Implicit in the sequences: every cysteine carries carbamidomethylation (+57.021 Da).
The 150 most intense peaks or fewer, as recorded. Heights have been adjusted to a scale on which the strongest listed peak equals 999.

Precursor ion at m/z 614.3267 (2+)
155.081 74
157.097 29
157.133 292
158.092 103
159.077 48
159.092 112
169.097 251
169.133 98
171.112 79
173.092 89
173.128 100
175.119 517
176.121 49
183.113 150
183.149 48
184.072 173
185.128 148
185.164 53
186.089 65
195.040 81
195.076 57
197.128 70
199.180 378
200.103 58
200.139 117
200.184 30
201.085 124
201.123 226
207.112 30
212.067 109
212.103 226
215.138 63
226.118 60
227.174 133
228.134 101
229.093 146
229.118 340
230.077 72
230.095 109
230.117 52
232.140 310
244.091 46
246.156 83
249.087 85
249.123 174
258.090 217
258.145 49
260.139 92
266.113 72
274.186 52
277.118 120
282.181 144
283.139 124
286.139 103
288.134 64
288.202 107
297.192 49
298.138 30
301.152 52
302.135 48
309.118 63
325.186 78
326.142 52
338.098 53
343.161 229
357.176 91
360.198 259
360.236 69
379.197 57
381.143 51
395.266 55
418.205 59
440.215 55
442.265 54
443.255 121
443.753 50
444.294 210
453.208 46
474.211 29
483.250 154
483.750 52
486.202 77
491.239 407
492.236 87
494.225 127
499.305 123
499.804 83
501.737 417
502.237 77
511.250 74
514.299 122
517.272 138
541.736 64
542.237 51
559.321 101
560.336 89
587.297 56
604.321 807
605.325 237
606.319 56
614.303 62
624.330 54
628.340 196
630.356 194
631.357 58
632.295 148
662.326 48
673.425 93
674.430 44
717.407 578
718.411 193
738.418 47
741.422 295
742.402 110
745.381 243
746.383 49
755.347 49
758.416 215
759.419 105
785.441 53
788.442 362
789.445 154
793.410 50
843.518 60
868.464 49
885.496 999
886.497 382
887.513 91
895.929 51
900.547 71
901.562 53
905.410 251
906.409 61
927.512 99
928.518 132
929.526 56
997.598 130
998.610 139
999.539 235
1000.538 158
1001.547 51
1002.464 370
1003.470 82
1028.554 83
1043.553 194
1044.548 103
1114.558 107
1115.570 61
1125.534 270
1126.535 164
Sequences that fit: {"LDNPAILMGQR": "99%"}
Chemical formula: C52H90N16O16S
Calculated mass: 1226.6441 Da
Intensity explained: 37%
Bonds covered: 9 of 10
From protein: Hydrolase, NUDIX family (SPO2759, Q5LPU0)
Protein positions: 23-33
Taxon: Ruegeria pomeroyi
Neutral mass: 1226.639 Da
Ion assignments:
175.119 y1
360.198 y3
491.239 y4
604.321 y5
717.407 y6
788.442 y7
885.496 y8
443.255 y8 2+
999.539 y9
1114.558 y10
229.118 b2
343.161 b3
440.215 b4
511.250 b5
624.330 b6
868.464 b8
158.092 y1-NH3
474.211 y4-NH3
587.297 y5-NH3
494.225 b5-NH3
606.319 b6-H2O
201.123 a2
282.181 PAI internal
283.139 NPA internal
395.266 PAIL internal
176.121 y1 isotope
443.753 y8 2+ isotope
605.325 y5 isotope
718.411 y6 isotope
789.445 y7 isotope
886.497 y8 isotope
1000.538 y9 isotope
1001.547 y9 2nd isotope
1115.570 y10 isotope
Probable co-eluting peptide: IIPCLDVADGR/2 at m/z 614.82, with b2 227.174, y2 232.140, y4 418.205, y5 517.272, y6 632.295, y7 745.381, y8 905.410, y9 1002.464

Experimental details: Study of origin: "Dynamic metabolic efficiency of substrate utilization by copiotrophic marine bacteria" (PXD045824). Species listed for the study: Alteromonas macleodii and Ruegeria pomeroyi DSS-3. The sample: strain: DSS-3; material: cells; medium: acetate. The digesting enzyme was trypsin. Mass spectrometer: Orbitrap Fusion.